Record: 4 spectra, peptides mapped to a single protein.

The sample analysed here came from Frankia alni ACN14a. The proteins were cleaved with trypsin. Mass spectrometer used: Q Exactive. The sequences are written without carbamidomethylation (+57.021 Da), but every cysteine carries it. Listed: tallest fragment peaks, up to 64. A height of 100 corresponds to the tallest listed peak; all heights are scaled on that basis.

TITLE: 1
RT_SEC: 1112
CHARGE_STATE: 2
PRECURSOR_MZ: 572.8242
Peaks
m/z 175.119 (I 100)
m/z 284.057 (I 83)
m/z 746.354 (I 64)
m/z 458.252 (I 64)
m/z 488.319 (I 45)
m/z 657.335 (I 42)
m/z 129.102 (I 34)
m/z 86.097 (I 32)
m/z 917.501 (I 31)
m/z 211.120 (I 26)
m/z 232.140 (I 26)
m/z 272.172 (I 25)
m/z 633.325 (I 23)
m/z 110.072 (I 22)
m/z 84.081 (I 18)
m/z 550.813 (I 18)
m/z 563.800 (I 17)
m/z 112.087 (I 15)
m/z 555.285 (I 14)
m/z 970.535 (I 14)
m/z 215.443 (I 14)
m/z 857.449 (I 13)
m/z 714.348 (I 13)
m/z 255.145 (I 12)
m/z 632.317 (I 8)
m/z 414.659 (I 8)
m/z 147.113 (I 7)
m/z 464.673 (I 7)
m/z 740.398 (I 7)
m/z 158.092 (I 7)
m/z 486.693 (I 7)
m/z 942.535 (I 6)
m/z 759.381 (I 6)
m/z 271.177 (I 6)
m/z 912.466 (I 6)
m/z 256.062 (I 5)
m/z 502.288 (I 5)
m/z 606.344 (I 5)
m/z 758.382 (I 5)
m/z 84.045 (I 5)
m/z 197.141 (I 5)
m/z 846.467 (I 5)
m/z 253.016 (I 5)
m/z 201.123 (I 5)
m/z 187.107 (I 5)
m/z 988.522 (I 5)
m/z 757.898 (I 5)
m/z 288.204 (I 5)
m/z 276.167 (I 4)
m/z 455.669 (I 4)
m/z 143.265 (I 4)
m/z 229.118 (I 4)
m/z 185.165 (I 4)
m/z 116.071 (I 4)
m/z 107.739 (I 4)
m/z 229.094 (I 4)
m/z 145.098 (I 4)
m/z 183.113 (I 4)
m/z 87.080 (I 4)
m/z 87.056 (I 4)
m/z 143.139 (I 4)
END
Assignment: ARATAADTVLR
Probability: 0.99
Other candidates: none
Labelled peaks: 86.097: immonium L/I, 112.087: immonium R-NH3, 158.092: y1-NH3, 175.119: y1, 211.120: b2-NH3, 271.177: y2-NH3, 288.204: y2, 488.319: y4, 657.335: b7, 758.382: b8, 846.467: y8, 857.449: b9, 917.501: y9, 942.535: a10, 970.535: b10

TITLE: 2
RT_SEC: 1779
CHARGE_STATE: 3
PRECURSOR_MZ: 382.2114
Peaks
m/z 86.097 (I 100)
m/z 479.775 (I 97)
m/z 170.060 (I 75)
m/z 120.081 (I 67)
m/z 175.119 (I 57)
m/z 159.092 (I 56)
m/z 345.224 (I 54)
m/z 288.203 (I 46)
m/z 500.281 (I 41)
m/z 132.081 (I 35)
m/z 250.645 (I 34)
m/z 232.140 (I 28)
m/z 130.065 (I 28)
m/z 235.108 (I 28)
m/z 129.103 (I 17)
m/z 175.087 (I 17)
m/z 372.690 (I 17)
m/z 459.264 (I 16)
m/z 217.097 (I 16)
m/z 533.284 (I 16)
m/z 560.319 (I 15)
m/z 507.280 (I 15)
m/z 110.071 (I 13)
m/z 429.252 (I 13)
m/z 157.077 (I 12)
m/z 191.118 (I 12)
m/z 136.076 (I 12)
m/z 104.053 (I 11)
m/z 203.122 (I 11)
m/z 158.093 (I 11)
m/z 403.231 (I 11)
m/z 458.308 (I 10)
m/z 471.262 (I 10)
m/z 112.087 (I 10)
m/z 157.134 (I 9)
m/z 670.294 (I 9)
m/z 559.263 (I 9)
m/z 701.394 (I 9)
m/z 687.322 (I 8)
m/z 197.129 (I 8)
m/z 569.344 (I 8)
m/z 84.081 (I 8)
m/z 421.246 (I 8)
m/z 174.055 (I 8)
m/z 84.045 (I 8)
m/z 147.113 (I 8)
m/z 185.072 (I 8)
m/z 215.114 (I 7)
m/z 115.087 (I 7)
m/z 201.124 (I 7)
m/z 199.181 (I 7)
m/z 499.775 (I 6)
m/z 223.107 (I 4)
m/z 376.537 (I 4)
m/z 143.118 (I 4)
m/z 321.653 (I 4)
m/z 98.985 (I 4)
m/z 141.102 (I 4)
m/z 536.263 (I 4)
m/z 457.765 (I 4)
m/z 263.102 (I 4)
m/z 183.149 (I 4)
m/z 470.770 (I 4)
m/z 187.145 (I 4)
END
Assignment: WTRDQILGR
Probability: 0.99
Other candidates: none
Labelled peaks: 84.045: immonium Q-NH3, 86.097: immonium L/I, 112.087: immonium R-NH3, 158.093: y1-NH3, 159.092: immonium W, 175.119: y1, 215.114: y2-NH3, 232.140: y2, 345.224: y3, 376.537: precursor-NH3(3+), 429.252: y7(2+), 458.308: y4, 470.770: y8-H2O(2+), 471.262: y8-NH3(2+), 479.775: y8(2+), 559.263: b4, 569.344: y5-NH3, 670.294: b5-NH3, 687.322: b5, 701.394: y6

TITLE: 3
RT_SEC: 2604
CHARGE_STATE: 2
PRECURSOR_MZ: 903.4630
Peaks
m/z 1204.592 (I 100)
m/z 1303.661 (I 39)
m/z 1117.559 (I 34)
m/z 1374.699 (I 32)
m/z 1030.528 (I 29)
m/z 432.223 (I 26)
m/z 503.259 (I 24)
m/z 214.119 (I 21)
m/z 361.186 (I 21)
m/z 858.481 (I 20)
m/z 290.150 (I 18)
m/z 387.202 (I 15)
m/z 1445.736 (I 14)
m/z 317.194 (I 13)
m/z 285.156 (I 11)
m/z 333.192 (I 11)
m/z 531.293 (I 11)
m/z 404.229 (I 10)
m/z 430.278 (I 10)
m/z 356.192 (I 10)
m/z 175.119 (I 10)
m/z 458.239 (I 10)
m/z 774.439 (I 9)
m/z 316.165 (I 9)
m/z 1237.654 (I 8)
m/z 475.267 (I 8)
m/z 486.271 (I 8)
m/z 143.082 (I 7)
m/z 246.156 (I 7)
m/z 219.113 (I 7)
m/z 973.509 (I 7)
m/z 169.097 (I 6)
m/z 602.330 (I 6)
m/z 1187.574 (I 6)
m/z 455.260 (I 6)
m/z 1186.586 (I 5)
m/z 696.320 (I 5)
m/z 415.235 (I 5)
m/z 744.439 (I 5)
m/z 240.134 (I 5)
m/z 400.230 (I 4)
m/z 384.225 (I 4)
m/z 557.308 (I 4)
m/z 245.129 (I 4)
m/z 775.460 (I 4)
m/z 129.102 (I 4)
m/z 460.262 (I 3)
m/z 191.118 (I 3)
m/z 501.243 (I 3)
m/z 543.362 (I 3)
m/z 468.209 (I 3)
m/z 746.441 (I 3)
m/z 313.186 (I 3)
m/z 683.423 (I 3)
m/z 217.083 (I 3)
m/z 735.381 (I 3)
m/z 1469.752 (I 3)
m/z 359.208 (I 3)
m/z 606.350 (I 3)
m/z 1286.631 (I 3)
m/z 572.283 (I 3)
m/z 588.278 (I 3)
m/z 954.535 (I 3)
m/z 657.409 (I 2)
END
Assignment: AAAFAAVSSGDNSNIIAAR
Probability: 0.99
Other candidates: none
Labelled peaks: 143.082: b2, 175.119: y1, 191.118: int. AF-CO, 214.119: b3, 219.113: int. AF, 246.156: y2, 290.150: int. AAF, 317.194: y3, 333.192: a4, 361.186: b4, 404.229: a5, 430.278: y4, 432.223: b5, 475.267: a6, 503.259: b6, 543.362: y5, 602.330: b7, 657.409: y6, 744.439: y7, 858.481: y8, 973.509: y9, 1030.528: y10, 1117.559: y11, 1186.586: y12-H2O, 1187.574: y12-NH3, 1204.592: y12, 1286.631: y13-NH3, 1303.661: y13, 1374.699: y14, 1445.736: y15

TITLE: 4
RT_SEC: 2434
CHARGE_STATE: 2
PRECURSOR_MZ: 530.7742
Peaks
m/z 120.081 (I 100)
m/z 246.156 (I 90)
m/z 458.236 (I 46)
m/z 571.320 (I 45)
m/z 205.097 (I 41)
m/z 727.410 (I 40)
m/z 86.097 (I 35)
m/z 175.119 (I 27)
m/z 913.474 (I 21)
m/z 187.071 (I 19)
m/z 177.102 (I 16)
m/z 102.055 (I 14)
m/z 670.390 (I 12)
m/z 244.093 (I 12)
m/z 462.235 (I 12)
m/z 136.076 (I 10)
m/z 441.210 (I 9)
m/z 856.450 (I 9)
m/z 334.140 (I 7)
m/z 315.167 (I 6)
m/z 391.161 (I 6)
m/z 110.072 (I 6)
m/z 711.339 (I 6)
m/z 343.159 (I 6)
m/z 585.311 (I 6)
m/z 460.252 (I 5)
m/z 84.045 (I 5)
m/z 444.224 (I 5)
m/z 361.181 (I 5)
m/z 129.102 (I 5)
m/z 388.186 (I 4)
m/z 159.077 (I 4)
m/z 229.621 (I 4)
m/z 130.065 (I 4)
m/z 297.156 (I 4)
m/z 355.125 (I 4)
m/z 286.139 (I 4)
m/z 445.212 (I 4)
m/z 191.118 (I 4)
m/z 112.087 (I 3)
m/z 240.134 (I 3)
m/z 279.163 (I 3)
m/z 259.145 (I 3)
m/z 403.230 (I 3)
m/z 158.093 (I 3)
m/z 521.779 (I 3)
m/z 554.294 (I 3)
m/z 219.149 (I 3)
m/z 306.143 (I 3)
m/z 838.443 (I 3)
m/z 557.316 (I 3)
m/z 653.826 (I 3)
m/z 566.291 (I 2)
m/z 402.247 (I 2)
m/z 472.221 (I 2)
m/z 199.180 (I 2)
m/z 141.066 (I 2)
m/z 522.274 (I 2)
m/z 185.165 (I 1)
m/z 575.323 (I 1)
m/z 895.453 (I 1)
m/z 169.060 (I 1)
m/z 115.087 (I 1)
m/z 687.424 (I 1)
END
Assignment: FGEGVLPDAR
Probability: 0.99
Other candidates: none
Labelled peaks: 84.045: immonium E-H2O, 86.097: immonium L/I, 102.055: immonium E, 112.087: immonium R-NH3, 120.081: immonium F, 158.093: y1-NH3, 159.077: int. GE-CO, 169.060: int. GE-H2O, 175.119: y1, 177.102: a2, 187.071: int. GE, 205.097: b2, 244.093: int. GEG, 246.156: y2, 286.139: int. EGV, 306.143: a3, 334.140: b3, 343.159: int. GEGV, 361.181: y3, 391.161: b4, 441.210: y4-NH3, 458.236: y4, 472.221: b5-H2O, 554.294: y5-NH3, 571.320: y5, 670.390: y6, 727.410: y7, 838.443: y8-H2O, 856.450: y8, 913.474: y9

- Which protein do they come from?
  Trk system potassium uptake protein trkA (K(+)-uptake protein trkA) (FRAAL2085, Q0RP01).

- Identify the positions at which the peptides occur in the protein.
  AAAFAAVSSGDNSNIIAAR (81-99), WTRDQILGR (136-144), FGEGVLPDAR (194-203), ARATAADTVLR (219-229).

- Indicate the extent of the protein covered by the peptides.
  49 out of 235 residues (21%).